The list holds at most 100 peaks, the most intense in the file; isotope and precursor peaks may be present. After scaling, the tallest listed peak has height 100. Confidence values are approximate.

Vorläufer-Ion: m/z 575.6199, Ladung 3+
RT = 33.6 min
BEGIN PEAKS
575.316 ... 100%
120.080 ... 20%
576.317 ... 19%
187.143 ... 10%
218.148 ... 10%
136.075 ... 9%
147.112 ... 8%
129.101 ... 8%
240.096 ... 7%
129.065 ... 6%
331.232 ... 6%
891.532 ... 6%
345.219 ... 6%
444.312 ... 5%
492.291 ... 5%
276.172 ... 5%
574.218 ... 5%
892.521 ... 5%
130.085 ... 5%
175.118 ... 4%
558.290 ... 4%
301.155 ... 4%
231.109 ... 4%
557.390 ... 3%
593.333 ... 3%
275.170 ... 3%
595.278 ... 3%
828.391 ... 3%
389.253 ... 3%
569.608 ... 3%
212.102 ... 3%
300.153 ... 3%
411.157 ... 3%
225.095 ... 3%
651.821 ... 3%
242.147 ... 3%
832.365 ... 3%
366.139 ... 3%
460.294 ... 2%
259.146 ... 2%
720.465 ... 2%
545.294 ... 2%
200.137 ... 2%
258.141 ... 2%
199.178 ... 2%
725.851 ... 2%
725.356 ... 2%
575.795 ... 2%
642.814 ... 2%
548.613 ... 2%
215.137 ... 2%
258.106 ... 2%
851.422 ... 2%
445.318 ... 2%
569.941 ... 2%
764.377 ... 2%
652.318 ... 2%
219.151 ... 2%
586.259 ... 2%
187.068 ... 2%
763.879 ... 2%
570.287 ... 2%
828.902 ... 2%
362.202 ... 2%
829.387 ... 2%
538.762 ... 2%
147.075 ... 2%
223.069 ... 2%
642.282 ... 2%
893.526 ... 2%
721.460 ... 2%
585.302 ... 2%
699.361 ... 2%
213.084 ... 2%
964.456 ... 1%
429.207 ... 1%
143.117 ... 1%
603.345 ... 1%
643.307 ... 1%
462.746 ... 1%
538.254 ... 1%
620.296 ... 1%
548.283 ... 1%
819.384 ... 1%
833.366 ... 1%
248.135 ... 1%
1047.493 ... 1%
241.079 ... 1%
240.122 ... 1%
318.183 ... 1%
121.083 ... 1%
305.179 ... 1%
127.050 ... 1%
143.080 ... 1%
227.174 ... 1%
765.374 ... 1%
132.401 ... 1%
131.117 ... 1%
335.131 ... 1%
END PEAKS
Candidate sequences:
1) QFFLNSHM(ox)TLQGSAK, probability 0.99
Mass error: +1.6 ppm; Intensity explained: 21%; Bonds covered: 10 of 14; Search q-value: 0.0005; Protein: Piwi domain-containing protein (ppw-2, Q9N585); Location: 863-877
Marked peaks: 147.112 -> y1 +K, 218.148 -> y2 +A, 305.179 -> y3 +S, 362.202 -> y4 +G, 603.345 -> y6 +LQ, 851.422 -> y8 +M(ox)T, 538.254 -> y10 2+ +SH, 595.278 -> y11 2+ +N, 651.821 -> y12 2+ +L, 725.356 -> y13 2+ +F, 129.101 -> y1-H2O, 130.085 -> y1-NH3, 200.137 -> y2-H2O, 642.814 -> y12-H2O 2+, 643.307 -> y12-NH3 2+, 248.135 -> a2, 569.608 -> precursor-H2O 3+, 120.080 -> F immonium, 121.083 -> F immonium iso1, 219.151 -> y2 iso1, 569.941 -> precursor-H2O 3+ iso1, 652.318 -> y12 2+ iso1, 725.851 -> y13 2+ iso1

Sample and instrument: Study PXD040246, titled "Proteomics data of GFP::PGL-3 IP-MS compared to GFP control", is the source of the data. Species: Caenorhabditis elegans. Recorded for this sample: material: embryos; treatment: heat stress (26 °C); extract: GFP-Trap immunoprecipitation. The digest was prepared with trypsin. Spectra from Orbitrap Exploris 480, fragmentation method HCD.